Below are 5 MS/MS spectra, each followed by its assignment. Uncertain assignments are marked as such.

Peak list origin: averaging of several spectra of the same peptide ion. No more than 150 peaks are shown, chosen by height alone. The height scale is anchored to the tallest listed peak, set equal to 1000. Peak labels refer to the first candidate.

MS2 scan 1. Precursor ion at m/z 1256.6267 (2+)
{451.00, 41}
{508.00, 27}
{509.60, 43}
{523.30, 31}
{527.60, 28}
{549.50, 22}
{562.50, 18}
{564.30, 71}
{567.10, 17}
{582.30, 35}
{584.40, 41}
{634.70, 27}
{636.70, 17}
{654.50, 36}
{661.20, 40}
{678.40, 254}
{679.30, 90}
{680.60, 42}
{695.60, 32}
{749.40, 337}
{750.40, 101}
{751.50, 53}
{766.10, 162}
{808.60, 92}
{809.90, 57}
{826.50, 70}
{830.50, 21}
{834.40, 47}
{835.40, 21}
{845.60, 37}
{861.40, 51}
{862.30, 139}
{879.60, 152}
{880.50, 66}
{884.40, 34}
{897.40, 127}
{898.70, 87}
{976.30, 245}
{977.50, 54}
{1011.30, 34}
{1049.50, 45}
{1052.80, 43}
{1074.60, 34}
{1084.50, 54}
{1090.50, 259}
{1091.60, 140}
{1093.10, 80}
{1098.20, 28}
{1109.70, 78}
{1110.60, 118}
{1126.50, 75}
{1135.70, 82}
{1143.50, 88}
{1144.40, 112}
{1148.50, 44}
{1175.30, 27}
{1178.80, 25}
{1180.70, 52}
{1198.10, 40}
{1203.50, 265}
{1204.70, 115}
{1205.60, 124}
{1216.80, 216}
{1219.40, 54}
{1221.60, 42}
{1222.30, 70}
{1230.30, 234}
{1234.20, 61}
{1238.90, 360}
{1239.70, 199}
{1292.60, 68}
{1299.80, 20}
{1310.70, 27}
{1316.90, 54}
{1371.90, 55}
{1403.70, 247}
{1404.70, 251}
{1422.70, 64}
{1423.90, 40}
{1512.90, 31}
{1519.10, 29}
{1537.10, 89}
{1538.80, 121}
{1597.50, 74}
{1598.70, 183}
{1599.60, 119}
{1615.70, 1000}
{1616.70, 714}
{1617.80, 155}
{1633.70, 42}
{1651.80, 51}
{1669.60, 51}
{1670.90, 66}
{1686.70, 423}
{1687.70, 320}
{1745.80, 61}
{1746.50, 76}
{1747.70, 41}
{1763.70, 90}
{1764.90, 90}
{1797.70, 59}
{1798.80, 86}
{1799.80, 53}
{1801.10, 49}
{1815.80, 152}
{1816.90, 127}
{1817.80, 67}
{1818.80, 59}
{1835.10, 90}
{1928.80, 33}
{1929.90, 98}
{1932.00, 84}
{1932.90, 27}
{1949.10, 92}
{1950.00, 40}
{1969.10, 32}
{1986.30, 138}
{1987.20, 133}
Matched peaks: 1615.70: y14+, 1616.70: y14+ isotope, 1686.70: y15+, 749.40: y6+, 1687.70: y15+ isotope, 1203.50: y10+, 1090.50: y9+, 678.40: y5+, 1404.70: b14-H2O+, 1403.70: y12+, 976.30: y8+, 1598.70: y14-NH3+, 879.60: b9-H2O+, 1815.80: y16+, 862.30: y7+, 897.40: b9+, 1599.60: y14-NH3+ isotope, 1204.70: y10+ isotope, 750.40: y6+ isotope, 808.60: y14++ or b8-H2O+, 1949.10: b19+, 1835.10: b18+, 1763.70: b17+, 1143.50: y21++, 1798.80: y16-NH3+, 1932.00: b19-NH3+, 1093.10: y20++, 1109.70: b11+, 564.30: y4+, 826.50: b8+, 1292.60: b13-NH3+, 1422.70: b14+, 1745.80: b17-H2O+, 1797.70: y16-H2O+, 1799.80: y16-NH3+ isotope, 1633.70: b16-NH3+, 584.40: b6+, 1950.00: b19+ isotope, 661.20: y5-NH3+, 1928.80: y17+, 1932.90: b19-NH3+ isotope, 567.10: b6-NH3+
Best candidate: ILTAQGLEAPDSLLNNIANNC[Carbamidomethyl]DR - 99%
Molecular formula: C104H174N32O38S | Cleavages seen: 14 of 22 | Stretches of unproven order: A4-G6, P10-D11, S12-L13, N20-R23

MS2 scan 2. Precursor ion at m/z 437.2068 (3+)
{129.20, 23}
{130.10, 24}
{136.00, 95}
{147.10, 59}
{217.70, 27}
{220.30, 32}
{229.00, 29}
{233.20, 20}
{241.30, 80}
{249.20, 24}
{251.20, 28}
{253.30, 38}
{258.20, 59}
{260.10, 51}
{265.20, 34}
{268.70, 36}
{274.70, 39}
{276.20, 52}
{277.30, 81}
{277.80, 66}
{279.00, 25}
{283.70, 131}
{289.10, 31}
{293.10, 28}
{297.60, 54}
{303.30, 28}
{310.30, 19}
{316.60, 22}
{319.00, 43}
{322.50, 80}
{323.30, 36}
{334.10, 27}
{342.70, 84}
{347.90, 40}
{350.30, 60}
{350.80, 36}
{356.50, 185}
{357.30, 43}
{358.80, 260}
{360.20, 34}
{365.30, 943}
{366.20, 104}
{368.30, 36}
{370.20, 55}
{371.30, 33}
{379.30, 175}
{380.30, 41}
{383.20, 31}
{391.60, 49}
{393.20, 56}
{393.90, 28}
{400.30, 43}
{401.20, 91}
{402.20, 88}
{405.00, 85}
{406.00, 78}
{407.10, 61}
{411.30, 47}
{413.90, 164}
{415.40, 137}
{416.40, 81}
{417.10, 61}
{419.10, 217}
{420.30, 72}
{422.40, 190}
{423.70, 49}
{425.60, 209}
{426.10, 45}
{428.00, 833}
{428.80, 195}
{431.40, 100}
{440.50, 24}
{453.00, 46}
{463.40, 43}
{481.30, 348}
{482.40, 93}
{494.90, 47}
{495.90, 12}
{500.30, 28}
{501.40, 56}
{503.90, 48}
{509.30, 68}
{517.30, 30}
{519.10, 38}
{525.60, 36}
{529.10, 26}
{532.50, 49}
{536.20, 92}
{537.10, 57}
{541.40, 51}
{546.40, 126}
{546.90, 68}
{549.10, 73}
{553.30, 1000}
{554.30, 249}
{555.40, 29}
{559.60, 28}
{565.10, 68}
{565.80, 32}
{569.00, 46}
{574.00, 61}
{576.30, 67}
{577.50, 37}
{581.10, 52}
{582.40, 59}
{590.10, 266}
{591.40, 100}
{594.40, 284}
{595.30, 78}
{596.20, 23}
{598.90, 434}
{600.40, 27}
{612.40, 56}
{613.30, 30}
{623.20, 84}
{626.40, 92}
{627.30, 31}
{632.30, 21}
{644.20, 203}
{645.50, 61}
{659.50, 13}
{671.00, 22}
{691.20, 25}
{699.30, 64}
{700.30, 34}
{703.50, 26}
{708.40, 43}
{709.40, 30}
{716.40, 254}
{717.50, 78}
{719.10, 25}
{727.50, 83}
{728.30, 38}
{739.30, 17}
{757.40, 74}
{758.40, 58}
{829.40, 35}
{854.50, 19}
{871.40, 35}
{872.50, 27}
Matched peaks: 553.30: y4+, 598.90: y9++, 481.30: b4+, 594.40: b5+, 358.80: y5++, 716.40: y5+, 554.30: y4+ isotope, 379.30: b6++, 415.40: y6++, 431.40: prec-H2O+++, 136.00: immonium Y, 482.40: b4+ isotope, 277.30: y4++, 717.50: y5+ isotope, 595.30: b5+ isotope, 757.40: b6+, 276.20: y2+, 871.40: b7+
Best candidate: LDHDIYNYEK - 99%
Molecular formula: C59H84N14O20 | Cleavages seen: 6 of 9 | Stretches of unproven order: D2-D4, E9-K10

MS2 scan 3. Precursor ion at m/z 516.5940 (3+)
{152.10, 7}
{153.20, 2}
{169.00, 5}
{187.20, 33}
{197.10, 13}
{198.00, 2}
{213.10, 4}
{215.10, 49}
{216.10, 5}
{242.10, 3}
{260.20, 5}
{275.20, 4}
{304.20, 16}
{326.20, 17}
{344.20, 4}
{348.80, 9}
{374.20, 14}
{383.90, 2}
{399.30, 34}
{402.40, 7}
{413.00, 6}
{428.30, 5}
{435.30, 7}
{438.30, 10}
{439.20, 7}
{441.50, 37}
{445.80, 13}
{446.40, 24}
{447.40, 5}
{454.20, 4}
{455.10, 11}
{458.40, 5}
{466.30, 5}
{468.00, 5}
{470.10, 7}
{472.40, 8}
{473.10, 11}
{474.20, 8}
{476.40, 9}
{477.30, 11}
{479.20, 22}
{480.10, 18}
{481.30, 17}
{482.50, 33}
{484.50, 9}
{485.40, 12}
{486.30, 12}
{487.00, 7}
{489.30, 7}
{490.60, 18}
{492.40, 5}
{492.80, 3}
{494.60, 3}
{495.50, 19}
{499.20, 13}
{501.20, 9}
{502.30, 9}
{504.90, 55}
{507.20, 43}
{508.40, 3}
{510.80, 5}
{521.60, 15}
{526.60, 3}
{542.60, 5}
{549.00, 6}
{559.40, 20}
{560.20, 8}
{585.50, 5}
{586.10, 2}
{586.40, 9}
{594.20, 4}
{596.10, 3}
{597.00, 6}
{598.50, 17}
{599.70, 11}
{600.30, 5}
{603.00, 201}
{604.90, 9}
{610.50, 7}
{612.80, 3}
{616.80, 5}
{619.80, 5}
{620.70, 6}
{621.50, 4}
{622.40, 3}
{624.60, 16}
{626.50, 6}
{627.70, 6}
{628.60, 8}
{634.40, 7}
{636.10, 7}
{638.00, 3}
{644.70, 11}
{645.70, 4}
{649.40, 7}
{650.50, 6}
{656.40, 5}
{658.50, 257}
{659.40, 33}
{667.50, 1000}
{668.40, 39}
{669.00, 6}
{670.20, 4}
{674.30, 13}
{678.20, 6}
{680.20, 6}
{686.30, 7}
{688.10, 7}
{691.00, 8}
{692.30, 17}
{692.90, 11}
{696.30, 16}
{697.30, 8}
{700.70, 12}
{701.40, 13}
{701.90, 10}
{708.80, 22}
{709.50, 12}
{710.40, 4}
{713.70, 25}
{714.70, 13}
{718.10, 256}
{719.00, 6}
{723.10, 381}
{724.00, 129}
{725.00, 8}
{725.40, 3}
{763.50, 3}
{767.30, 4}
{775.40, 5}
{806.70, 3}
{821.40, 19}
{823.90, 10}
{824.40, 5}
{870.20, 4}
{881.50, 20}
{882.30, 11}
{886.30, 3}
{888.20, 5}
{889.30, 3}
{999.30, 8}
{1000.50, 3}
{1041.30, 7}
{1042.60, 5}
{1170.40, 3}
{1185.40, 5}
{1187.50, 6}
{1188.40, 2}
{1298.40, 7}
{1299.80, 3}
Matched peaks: 667.50: y11++, 658.50: y11-H2O++, 718.10: y12++, 603.00: y10++, 215.10: b2+, 507.20: b4+, 441.50: y8++, 187.20: a2+, 446.40: y3+, 708.80: y12-H2O++, 559.40: y4+, 881.50: y8+, 447.40: y3+ isotope, 508.40: b4+ isotope
Best candidate: LTEYC[Carbamidomethyl]GGAHIWLK - 99%
Molecular formula: C71H106N18O19S | Cleavages seen: 7 of 12 | Stretches of unproven order: G6-H9, W11-K13

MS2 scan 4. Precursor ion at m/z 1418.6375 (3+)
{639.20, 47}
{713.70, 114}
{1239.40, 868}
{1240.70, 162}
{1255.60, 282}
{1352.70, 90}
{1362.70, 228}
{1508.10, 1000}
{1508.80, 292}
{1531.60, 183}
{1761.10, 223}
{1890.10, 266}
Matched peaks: 1508.10: b27++, 1239.40: y11+, 1255.60: b11+, 1890.10: b34++, 1362.70: y25++, 1761.10: y31++, 1352.70: y12+, 639.20: y5+
Best candidate: QEGPSYAPYYVDC[Carbamidomethyl]PSDNIVESLSSNEIPSAESEYLSTR - 60%

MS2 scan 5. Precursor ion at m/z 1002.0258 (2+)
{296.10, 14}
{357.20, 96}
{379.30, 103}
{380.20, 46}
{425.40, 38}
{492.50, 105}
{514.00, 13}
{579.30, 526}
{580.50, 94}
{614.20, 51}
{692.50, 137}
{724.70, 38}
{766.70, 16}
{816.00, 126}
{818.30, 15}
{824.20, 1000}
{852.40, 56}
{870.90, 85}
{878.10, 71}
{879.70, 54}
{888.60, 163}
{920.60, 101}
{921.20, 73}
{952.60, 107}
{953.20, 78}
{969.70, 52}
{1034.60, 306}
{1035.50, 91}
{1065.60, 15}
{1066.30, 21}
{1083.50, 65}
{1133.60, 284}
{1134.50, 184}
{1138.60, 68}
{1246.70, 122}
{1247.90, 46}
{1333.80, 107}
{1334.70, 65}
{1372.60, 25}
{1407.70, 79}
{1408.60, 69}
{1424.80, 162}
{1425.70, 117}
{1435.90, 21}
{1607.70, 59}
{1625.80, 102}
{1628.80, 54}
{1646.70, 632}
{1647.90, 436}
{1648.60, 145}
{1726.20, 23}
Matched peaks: 824.20: y15++, 1646.70: y15+, 579.30: y5+, 1034.60: y9+, 1133.60: y10+, 1134.50: y10+ isotope, 888.60: y16++, 1424.80: b13+, 692.50: y6+, 1246.70: y11+, 1425.70: b13+ isotope, 1333.80: y12+, 952.60: b9-NH3+, 492.50: y4+, 379.30: y3+, 920.60: y8+, 357.20: b3+, 1035.50: y9+ isotope, 1407.70: b13-NH3+, 1408.60: b13-NH3+ isotope, 1083.50: b10+, 1334.70: y12+ isotope, 852.40: b8-H2O+, 1628.80: y15-H2O+, 879.70: y16-H2O++, 969.70: b9+, 1065.60: b10-H2O+
Best candidate: NLEPDTSIVNDLISLGFR - 99%
Molecular formula: C88H143N23O30 | Cleavages seen: 11 of 17 | Stretches of unproven order: N1-L2, P4-T6, D11-L12, G16-R18

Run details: Source species: Schizosaccharomyces pombe. The technique used to fragment the peptides was CID. Fragments were measured at unit resolution, so match them within 0.5 m/z.